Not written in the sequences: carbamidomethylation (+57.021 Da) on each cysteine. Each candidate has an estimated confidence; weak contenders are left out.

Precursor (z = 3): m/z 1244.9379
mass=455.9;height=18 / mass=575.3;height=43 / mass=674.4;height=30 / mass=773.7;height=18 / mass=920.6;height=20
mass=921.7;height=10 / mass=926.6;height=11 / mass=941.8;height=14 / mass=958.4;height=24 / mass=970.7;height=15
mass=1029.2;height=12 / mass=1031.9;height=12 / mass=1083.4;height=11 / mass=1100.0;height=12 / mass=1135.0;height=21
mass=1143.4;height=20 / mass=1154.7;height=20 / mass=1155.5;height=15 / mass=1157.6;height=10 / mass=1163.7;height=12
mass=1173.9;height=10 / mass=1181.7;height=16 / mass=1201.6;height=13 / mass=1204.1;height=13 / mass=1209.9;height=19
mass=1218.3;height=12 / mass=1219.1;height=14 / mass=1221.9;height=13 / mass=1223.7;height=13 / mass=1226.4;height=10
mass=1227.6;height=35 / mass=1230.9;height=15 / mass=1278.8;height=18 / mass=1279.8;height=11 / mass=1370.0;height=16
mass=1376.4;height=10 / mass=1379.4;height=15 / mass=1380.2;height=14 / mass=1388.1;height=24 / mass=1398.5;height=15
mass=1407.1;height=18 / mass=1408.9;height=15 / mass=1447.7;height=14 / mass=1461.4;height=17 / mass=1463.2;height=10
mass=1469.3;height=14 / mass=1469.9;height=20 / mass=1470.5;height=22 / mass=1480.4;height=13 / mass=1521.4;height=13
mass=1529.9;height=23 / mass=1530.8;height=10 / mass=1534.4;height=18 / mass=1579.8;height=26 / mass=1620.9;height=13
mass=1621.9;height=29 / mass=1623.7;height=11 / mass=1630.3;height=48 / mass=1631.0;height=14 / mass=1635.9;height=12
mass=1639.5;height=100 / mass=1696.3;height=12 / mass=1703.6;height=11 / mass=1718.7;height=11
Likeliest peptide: NDILPLEYPYGTASTTGGSTSTVEGSDVFVVNGQTR
Confidence: fairly confident, 90%
Mass error: +3.1 ppm
Bonds covered: 13 of 35
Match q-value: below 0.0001
Fragment annotation:
mass=455.9;height=18 <n/a> / mass=575.3;height=43 <y5+> / mass=674.4;height=30 <y6+> / mass=773.7;height=18 <n/a> / mass=920.6;height=20 <y8+>
mass=921.7;height=10 <y8+ 13C> / mass=926.6;height=11 <n/a> / mass=941.8;height=14 <n/a> / mass=958.4;height=24 <b8+> / mass=970.7;height=15 <y19++>
mass=1029.2;height=12 <n/a> / mass=1031.9;height=12 <n/a> / mass=1083.4;height=11 <n/a> / mass=1100.0;height=12 <y22++> / mass=1135.0;height=21 <n/a>
mass=1143.4;height=20 <y23++> / mass=1154.7;height=20 <b23-H2O++> / mass=1155.5;height=15 <n/a> / mass=1157.6;height=10 <n/a> / mass=1163.7;height=12 <b23++>
mass=1173.9;height=10 <n/a> / mass=1181.7;height=16 <n/a> / mass=1201.6;height=13 <b10-NH3+> / mass=1204.1;height=13 <n/a> / mass=1209.9;height=19 <n/a>
mass=1218.3;height=12 <n/a> / mass=1219.1;height=14 <b24-H2O++> / mass=1221.9;height=13 <n/a> / mass=1223.7;height=13 <n/a> / mass=1226.4;height=10 <n/a>
mass=1227.6;height=35 <b24++> / mass=1230.9;height=15 <n/a> / mass=1278.8;height=18 <y12+> / mass=1279.8;height=11 <y12+ 13C> / mass=1370.0;height=16 <n/a>
mass=1376.4;height=10 <n/a> / mass=1379.4;height=15 <n/a> / mass=1380.2;height=14 <n/a> / mass=1388.1;height=24 <y28++> / mass=1398.5;height=15 <n/a>
mass=1407.1;height=18 <b28++> / mass=1408.9;height=15 <n/a> / mass=1447.7;height=14 <b13+> / mass=1461.4;height=17 <n/a> / mass=1463.2;height=10 <n/a>
mass=1469.3;height=14 <n/a> / mass=1469.9;height=20 <y29++> / mass=1470.5;height=22 <n/a> / mass=1480.4;height=13 <n/a> / mass=1521.4;height=13 <b30-H2O++>
mass=1529.9;height=23 <n/a> / mass=1530.8;height=10 <n/a> / mass=1534.4;height=18 <y30++> / mass=1579.8;height=26 <b31++> / mass=1620.9;height=13 <n/a>
mass=1621.9;height=29 <n/a> / mass=1623.7;height=11 <n/a> / mass=1630.3;height=48 <y32-H2O++> / mass=1631.0;height=14 <n/a> / mass=1635.9;height=12 <b15+>
mass=1639.5;height=100 <y32++> / mass=1696.3;height=12 <n/a> / mass=1703.6;height=11 <n/a> / mass=1718.7;height=11 <n/a>

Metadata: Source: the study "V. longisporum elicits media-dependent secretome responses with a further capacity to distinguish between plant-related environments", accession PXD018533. Biological source: Verticillium longisporum. The sample: strain: Vl43; material: culture supernatant (exoproteome); medium: simulated xylem medium; time: 4 days in test medium after 4 days pre-culture. Proteins were proteolysed with trypsin. Peptides were fragmented with CID and the spectra were recorded on LTQ Orbitrap Velos. MS2 resolution: low (0.5 m/z tolerance).